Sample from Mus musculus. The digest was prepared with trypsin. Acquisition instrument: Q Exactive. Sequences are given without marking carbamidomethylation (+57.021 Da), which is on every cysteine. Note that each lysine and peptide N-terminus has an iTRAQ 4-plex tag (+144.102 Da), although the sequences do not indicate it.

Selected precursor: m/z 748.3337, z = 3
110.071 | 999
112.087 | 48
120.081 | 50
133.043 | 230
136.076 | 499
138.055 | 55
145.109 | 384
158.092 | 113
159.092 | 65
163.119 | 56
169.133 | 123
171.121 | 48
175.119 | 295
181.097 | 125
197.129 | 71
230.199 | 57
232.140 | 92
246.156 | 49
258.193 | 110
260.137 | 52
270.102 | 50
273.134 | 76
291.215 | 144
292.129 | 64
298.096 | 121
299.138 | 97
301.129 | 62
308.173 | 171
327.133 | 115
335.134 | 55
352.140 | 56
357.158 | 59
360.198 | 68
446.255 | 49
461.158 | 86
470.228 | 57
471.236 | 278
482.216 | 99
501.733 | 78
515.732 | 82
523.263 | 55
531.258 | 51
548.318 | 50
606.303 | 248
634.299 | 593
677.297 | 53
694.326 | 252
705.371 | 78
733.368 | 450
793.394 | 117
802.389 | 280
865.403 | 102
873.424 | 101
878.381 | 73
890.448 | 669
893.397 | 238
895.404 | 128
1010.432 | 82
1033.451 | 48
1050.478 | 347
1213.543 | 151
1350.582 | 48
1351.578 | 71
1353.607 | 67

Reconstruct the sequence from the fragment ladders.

Given a precursor m/z of 748.3337 and a charge of 3+, the neutral mass equals 2241.979 Da.

The y ions, taken from the C-terminus, build up from water plus a proton (19.018):
y1 175.119: +156.101 = R
y2 232.140: +57.021 = G
y3 360.198: +128.058 = Q
y4 523.263: +163.065 = Y
y6 694.326: +171.063 = a gap consistent with G + N
y7 793.394: +99.068 = V
y8 890.448: +97.054 = P
y9 1050.478: +160.030 = C(+57.02)
y10 1213.543: +163.065 = Y
Last y ion to whole peptide (MH+): 1029.44 = an unread stretch

b ladder (N-terminus first), start = proton (1.007):
b1 308.173: +307.166 = Y with the terminal +144.10
b2 471.236: +163.063 = Y
b3 634.299: +163.063 = Y
b4 733.368: +99.069 = V
b5 893.397: +160.029 = C(+57.02)

Joining the ladders at b 893.397 and y 1213.543: 137.05 = H

So far the sequence reads YYYVCHYCPV[171.063]YQGR, with masses in place of the unread parts.

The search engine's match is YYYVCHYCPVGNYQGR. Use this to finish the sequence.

171.063 Da is GN, whose residues add up to 171.064.
Total: 2241.985 Da calculated, 2241.979 Da from the precursor.

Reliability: 99%
Assignments:
110.071 → imm H
112.087 → imm R-NH3
133.043 → imm C(cam)
136.076 → imm Y
145.109 → tag ion
158.092 → y1-NH3+
169.133 → PV-CO internal
175.119 → y1+
197.129 → PV internal
232.140 → y2+
270.102 → CH-CO internal
273.134 → HY-CO internal
292.129 → YQ internal
298.096 → CH internal
299.138 → YY-CO internal
301.129 → HY internal
308.173 → b1+
327.133 → YY internal
335.134 → GNY internal
357.158 → CPV internal
360.198 → y3+
461.158 → CHY internal
471.236 → b2+
515.732 → b6++
523.263 → y4+
531.258 → PVGNY internal
606.303 → a3+
634.299 → b3+
677.297 → y6-NH3+
694.326 → y6+
705.371 → a4+
733.368 → b4+
793.394 → y7+
865.403 → a5+
873.424 → y8-NH3+
890.448 → y8+
893.397 → b5+
1033.451 → y9-NH3+
1050.478 → y9+
1213.543 → y10+